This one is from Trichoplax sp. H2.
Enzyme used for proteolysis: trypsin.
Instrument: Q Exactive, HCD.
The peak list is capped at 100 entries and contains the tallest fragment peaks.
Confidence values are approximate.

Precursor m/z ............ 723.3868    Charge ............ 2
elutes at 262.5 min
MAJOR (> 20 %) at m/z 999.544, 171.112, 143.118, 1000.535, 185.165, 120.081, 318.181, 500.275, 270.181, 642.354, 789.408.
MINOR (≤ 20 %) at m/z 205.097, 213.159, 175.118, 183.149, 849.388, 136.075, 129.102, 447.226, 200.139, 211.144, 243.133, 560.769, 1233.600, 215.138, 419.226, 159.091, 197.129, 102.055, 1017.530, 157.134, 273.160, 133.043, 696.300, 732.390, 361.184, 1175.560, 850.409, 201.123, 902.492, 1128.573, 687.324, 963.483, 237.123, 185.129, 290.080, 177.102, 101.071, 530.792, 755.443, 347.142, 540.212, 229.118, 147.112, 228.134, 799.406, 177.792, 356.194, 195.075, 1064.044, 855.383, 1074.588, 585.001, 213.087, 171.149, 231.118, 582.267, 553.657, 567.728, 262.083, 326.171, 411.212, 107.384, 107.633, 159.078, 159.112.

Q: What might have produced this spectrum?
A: FGLEPLGEDTVLR
Estimated confidence: 99%

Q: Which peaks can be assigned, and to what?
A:
102.055  E immonium
120.081  F immonium
175.118  y1
177.102  a2
205.097  b2
318.181  b3
419.226  a4
447.226  b4
500.275  y9^2
732.390  y6
789.408  y7
902.492  y8
999.544  y9

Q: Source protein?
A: NADPH--cytochrome P450 reductase (TRIADDRAFT_63169, B3RJK4, Trichoplax adhaerens), residues 223 to 235.

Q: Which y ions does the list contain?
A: y1, y6, y7, y8 and y9.

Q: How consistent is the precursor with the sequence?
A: The calculated m/z equals 723.3854; accordingly, the error equals +2.0 ppm.